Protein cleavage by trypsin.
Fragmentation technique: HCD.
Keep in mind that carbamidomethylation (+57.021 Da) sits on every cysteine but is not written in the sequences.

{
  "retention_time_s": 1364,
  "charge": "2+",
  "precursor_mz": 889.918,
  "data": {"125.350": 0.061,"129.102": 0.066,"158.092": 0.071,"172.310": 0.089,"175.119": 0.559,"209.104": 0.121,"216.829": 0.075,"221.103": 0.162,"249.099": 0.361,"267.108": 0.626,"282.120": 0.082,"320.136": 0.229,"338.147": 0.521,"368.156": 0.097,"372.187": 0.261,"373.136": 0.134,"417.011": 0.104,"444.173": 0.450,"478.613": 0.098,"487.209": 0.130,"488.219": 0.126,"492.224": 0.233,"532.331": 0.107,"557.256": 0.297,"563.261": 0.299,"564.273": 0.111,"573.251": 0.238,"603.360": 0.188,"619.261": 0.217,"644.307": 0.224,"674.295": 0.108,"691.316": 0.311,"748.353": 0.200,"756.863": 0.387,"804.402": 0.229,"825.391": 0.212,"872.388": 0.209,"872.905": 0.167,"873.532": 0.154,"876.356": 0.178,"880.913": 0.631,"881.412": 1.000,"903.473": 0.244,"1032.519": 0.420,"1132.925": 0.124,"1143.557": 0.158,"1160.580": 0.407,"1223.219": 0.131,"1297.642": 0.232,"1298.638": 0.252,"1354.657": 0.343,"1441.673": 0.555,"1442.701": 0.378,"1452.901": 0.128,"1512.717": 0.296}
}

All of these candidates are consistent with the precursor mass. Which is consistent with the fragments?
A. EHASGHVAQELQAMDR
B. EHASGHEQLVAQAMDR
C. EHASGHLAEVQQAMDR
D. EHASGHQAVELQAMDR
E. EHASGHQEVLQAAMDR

Answer: E

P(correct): 99%
Fragment assignments:
881.412  p-NH3++
880.913  p-H2O++
267.108  b2
175.119  y1
1441.673  y13
338.147  b3
1032.519  y9
1160.580  y10
756.863  y14++
249.099  b2-H2O
1354.657  y12
691.316  y6
563.261  y5
1512.717  y14
1298.638  y11 iso1
903.473  y8
492.224  y4
1297.642  y11
804.402  y7
320.136  b3-H2O
644.307  b12++
619.261  b6
825.391  y15++
748.353  y14-NH3++
876.356  b8
1143.557  y10-NH3
488.219  b9++
209.104  internal HA
674.295  y6-NH3
282.120  internal SGH
158.092  y1-NH3